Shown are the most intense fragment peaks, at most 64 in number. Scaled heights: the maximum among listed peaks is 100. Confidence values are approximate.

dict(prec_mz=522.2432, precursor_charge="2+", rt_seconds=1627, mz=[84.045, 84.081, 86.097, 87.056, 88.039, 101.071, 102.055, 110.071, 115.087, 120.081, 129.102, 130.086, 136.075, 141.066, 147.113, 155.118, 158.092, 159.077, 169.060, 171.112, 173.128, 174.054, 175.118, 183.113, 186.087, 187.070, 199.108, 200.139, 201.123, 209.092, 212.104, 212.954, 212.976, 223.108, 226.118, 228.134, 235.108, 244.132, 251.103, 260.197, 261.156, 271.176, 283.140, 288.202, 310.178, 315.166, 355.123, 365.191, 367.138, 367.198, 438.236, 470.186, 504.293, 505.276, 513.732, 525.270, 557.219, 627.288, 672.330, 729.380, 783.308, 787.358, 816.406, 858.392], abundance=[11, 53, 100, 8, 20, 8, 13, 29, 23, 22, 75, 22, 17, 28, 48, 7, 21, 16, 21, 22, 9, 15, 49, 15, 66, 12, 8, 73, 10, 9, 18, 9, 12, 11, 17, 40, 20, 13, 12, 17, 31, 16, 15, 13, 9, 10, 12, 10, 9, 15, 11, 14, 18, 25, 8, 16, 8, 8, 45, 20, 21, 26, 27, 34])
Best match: ANADFSAGYK
ID confidence: 0.99
Formula: C46H66N12O16
Calculated monoisotopic mass: 1042.4720 Da
Intensity explained: 38%
Cleavages seen: 8 of 9
Neutral mass: 1042.472 Da
Peptide ends: one end was not made by the enzyme
Order not fixed by the main ion series: A1-N2
Interpreted peaks: 129.102 -> y1-H2O+; 186.087 -> b2+; 84.081 -> immonium K-NH3; 147.113 -> y1+; 672.330 -> y6+; 858.392 -> y8+; 787.358 -> y7+; 120.081 -> immonium F; 130.086 -> y1-NH3+; 169.060 -> b2-NH3+; 158.092 -> a2+; 88.039 -> immonium D; 136.075 -> immonium Y; 525.270 -> y5+; 367.198 -> y3+; 355.123 -> b4-NH3+; 438.236 -> y4+; 310.178 -> y2+; 87.056 -> immonium N; 513.732 -> precursor-NH3++

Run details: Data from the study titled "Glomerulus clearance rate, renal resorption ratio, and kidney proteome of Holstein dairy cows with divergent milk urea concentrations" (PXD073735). Source organism: Bos taurus. The sample: strain: German Holstein; material: kidney cortex and medulla; medium: total mixed ration, 15% crude protein. The peptides result from digestion with trypsin. The instrument used was Q Exactive HF.